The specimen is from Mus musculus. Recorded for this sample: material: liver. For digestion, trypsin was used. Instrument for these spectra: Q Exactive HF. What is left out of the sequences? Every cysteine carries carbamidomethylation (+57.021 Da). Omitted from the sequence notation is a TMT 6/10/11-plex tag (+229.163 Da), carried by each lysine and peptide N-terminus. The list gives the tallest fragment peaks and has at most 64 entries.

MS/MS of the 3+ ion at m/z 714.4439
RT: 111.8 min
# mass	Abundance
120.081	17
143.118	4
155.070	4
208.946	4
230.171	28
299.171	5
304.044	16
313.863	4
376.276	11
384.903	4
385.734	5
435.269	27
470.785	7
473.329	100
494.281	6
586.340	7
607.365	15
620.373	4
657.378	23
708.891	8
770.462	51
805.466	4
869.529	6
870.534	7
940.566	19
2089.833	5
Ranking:
  DVGRIVIGLFGNVVPK | 0.90
Calculated mass: 2140.3138 Da | Intensity explained: 62% | Backbone bonds with an ion: 5 of 15 | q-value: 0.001 | From protein: Peptidyl-prolyl cis-trans isomerase C (Ppic, P30412)
Annotation: immonium F 120.081 | y1 376.276 | b5²⁺ 385.734 | b6²⁺ 435.269 | y2 473.329 | b4 657.378 | b5 770.462 | b6 869.529